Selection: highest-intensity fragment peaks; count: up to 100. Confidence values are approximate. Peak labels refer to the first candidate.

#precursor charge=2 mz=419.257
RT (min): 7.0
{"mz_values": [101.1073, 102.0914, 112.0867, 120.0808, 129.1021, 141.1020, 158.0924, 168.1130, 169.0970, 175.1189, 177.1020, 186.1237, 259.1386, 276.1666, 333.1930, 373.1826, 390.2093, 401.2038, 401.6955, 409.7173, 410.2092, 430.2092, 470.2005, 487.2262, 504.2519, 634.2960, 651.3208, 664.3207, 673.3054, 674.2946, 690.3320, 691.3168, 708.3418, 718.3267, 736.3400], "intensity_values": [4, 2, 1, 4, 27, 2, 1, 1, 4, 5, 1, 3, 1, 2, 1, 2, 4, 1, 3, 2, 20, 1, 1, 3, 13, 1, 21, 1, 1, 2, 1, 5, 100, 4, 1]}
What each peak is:
| m/z | ion |
|---|---|
| 101.1073 | a1 |
| 112.0867 | immonium R-NH3 |
| 158.0924 | y1-NH3 |
| 168.1130 | b2-H2O |
| 169.0970 | b2-NH3 |
| 175.1189 | y1 |
| 186.1237 | b2 |
What it could be:
1. KGGHLAVR (very likely)
Modified residues: none | Bonds covered: 2 of 7 | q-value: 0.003 | Source protein: UTP--glucose-1-phosphate uridylyltransferase (Amuc_1741, B2UMK3) | Location: 249-256 | Order taken from the database: K1-G2, G3-V7
Likely co-fragmented peptide: KGFNNTR [z=2] - y2 276.1666, b3 333.1930, y3 390.2093, y4 504.2519, y5 651.3208, y6 708.3418

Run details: Origin (species): Akkermansia muciniphila ATCC BAA-835. The sample: strain: MucT (ATCC BAA-835); material: cells; medium: basal medium; treatment: vehicle control; time: 12 h. Digestion enzyme: trypsin. For these measurements the instrument was Orbitrap Exploris 480 and fragmentation was done by HCD.